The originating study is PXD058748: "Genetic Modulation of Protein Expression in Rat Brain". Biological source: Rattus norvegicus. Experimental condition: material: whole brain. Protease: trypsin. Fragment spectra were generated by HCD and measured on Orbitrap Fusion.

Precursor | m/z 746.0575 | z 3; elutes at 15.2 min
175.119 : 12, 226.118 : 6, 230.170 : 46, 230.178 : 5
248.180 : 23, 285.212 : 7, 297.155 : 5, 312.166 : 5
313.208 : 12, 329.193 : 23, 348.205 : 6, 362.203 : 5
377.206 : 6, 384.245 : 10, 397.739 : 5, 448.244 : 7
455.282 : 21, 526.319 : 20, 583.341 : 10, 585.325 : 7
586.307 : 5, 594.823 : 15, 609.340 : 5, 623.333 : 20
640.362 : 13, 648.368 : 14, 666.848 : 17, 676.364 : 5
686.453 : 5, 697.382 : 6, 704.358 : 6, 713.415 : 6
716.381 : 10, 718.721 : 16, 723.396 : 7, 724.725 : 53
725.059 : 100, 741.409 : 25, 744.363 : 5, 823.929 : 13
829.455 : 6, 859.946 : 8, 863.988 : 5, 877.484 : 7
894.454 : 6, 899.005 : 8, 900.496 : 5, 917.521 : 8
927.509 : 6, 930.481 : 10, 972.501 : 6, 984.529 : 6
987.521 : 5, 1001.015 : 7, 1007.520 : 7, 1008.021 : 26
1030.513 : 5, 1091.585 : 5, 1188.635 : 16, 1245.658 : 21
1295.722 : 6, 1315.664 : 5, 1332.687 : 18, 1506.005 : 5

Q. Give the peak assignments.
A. {"y1+": 175.119, "y3+": 329.193, "y4+": 686.453, "y6+": 917.521, "y8+": 1091.585, "y9+": 1188.635, "y9++": 594.823, "y10+": 1245.658, "y10++": 623.333, "y11+": 1332.687, "y11++": 666.848, "y12++": 716.381, "y15++": 823.929, "y18++": 930.481, "b1+": 377.206, "b2+": 448.244, "b6+": 704.358, "y3-NH3+": 312.166, "y5-NH3+": 829.455, "y6-NH3+": 900.496, "y7-NH3+": 987.521, "y9-NH3++": 586.307, "y11-NH3+": 1315.664, "b2-CH4SO+": 384.245, "b3-CH4SO+": 455.282, "b4-CH4SO+": 526.319, "b5-CH4SO+": 583.341, "b6-CH4SO+": 640.362, "b7-CH4SO+": 741.409, "b9-CH4SO+": 927.509, "b10-CH4SO+": 984.529, "b10-H2O+": 1030.513, "a6+": 676.364, "parent-CH4SO+++": 724.725, "cleaved tag": 230.170, "parent-CH4SO+++ iso1": 725.059}

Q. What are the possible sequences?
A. [TMT6plex]-M[Oxidation]AAAGGTVSGPSSAC[Carbamidomethyl]K[TMT6plex]PGR
Chance of being right: 99%

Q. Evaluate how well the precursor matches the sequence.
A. Error 0.0 ppm vs. calculated m/z 746.0575.

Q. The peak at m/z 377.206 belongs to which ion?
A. The signal at m/z 377.206 corresponds to b1+, namely the first residue (M), charge 1+.

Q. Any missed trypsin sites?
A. None.